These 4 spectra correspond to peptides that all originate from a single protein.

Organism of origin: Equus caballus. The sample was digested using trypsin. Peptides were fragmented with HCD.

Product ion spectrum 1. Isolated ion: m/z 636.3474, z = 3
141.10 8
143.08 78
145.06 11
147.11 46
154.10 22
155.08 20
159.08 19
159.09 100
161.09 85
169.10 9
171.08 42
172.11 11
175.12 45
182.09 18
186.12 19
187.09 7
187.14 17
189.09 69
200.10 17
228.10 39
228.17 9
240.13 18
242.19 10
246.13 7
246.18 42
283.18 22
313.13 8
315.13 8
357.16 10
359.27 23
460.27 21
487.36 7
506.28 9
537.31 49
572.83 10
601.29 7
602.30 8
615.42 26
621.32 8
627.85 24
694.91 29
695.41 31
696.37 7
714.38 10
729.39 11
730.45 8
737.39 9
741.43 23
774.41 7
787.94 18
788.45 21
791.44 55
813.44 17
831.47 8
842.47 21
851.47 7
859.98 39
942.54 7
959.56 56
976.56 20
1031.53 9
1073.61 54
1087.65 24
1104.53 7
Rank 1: STGSWSTLKTQDQKIVK (almost certain)
What each peak is:
145.06  internal-GS
147.11  y1
159.08  internal-TG
159.09  imm W
161.09  a2
171.08  b2-H2O
189.09  b2
228.10  b3-H2O
228.17  y2-H2O
242.19  internal-LK
246.18  y2
315.13  b4-H2O
359.27  y3
487.36  y4
615.42  y5
694.91  y12++
695.41  y12++ iso1
730.45  y6
787.94  y13++
788.45  y13++ iso1
831.47  y14++
851.47  y15-NH3++
859.98  y15++
959.56  y8
1031.53  b10-H2O
1087.65  y9

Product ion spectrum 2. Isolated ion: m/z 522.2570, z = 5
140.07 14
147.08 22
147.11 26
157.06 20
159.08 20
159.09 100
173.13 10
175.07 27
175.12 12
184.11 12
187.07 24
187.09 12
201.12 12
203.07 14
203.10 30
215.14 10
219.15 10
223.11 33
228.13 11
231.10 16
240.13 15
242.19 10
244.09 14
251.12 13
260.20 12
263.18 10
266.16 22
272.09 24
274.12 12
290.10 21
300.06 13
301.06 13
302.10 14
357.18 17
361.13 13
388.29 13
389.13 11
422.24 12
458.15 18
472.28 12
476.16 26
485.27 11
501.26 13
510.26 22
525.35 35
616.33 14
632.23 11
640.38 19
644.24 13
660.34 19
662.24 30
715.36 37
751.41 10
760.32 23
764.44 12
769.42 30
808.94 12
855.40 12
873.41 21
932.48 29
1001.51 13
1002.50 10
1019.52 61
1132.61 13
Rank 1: SSDADWVTEKLNEISYEDHKLK (almost certain)
What each peak is:
147.08  a2
147.11  y1
157.06  b2-H2O
159.08  internal-DA-CO
159.09  imm W
173.13  internal-VT-CO
175.07  b2
187.07  internal-DA
201.12  internal-VT
203.07  internal-SD
203.10  internal-TE-CO
228.13  internal-LN
231.10  internal-TE
242.19  y2-H2O
244.09  internal-NE
260.20  y2
263.18  y4++
266.16  internal-HK
272.09  b3-H2O
290.10  b3
302.10  internal-DAD
357.18  internal-LNE
361.13  b4
388.29  y3
389.13  internal-SDAD
458.15  b5-H2O
472.28  internal-TEKL
476.16  b5
485.27  internal-EKLN
501.26  y8-H2O++
510.26  y8++
525.35  y4
616.33  y15+++
640.38  y5
644.24  b6-H2O
662.24  b6
751.41  y6-H2O
769.42  y6
808.94  y13++
932.48  y7
1001.51  y8-H2O
1002.50  y8-NH3
1019.52  y8
1132.61  y9

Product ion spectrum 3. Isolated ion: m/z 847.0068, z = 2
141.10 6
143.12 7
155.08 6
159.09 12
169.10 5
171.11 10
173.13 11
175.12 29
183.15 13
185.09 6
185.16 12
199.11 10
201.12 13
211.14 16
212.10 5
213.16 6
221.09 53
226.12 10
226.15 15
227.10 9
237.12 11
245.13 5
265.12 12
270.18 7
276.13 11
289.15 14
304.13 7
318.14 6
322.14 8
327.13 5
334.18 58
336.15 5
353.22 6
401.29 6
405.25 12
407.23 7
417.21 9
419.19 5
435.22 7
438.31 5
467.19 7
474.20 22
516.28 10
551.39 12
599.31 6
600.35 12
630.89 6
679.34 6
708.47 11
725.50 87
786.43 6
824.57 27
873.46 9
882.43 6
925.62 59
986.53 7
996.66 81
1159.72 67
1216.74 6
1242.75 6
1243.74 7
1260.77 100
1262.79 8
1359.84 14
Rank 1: YGLVTYATVPKVLIR (almost certain)
What each peak is:
143.12  internal-GL-CO
171.11  internal-GL
173.13  internal-VT-CO
175.12  y1
185.16  internal-LV-CO
201.12  internal-VT
213.16  internal-LV
221.09  b2
226.15  internal-PK
237.12  internal-TY-CO
265.12  internal-TY
270.18  internal-GLV
318.14  internal-TYA-H2O
334.18  b3
336.15  internal-TYA
401.29  y3
435.22  internal-VTYA
438.31  internal-PKVL
516.28  b5-H2O
551.39  internal-PKVLI
630.89  y11++
679.34  b6-H2O
708.47  y6-NH3
725.50  y6
824.57  y7
925.62  y8
996.66  y9
1159.72  y10
1242.75  y11-H2O
1243.74  y11-NH3
1260.77  y11
1359.84  y12

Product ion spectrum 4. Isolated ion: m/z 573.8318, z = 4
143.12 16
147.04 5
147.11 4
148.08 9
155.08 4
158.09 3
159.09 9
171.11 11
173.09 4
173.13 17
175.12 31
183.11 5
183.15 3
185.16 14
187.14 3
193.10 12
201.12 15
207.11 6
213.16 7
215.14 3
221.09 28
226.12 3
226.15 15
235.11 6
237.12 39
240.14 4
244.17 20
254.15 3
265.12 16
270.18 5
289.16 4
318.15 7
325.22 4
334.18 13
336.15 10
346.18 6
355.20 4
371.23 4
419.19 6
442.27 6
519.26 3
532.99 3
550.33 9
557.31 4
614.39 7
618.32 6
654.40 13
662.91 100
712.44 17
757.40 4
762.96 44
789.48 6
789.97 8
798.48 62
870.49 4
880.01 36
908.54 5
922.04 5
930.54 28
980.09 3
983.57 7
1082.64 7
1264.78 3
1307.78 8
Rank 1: YGLVTYATVPKVLIRVSQER (almost certain)
What each peak is:
143.12  internal-GL-CO
155.08  internal-AT-H2O
158.09  y1-NH3
171.11  internal-GL
173.09  internal-AT
173.13  internal-VT-CO
175.12  y1
183.11  internal-VT-H2O
185.16  internal-LV-CO
193.10  a2
201.12  internal-VT
207.11  internal-YA-CO
213.16  internal-LV
221.09  b2
226.15  internal-PK
235.11  internal-YA
237.12  internal-TY-CO
265.12  internal-TY
270.18  internal-GLV
318.15  internal-TYA-H2O
325.22  internal-VPK
334.18  b3
336.15  internal-TYA
442.27  y11+++
519.26  y4
550.33  y9++
618.32  y5
654.40  y11-NH3++
662.91  y11++
712.44  y12++
757.40  y6-NH3
762.96  y13++
789.48  y14-H2O++
789.97  y14-NH3++
798.48  y14++
870.49  y7-NH3
880.01  y15++
922.04  b17-H2O++
930.54  y16++
983.57  y8-NH3
1082.64  y9-NH3
1307.78  y11-NH3

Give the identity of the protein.
Complement factor B (CFB, A0A3Q2IDD2).

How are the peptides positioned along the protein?
STGSWSTLKTQDQKIVK (78-94), YGLVTYATVPKVLIR (309-323), YGLVTYATVPKVLIRVSQER (309-328), SSDADWVTEKLNEISYEDHKLK (329-350).

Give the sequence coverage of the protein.
Out of 768 residues, 59; that is 8%.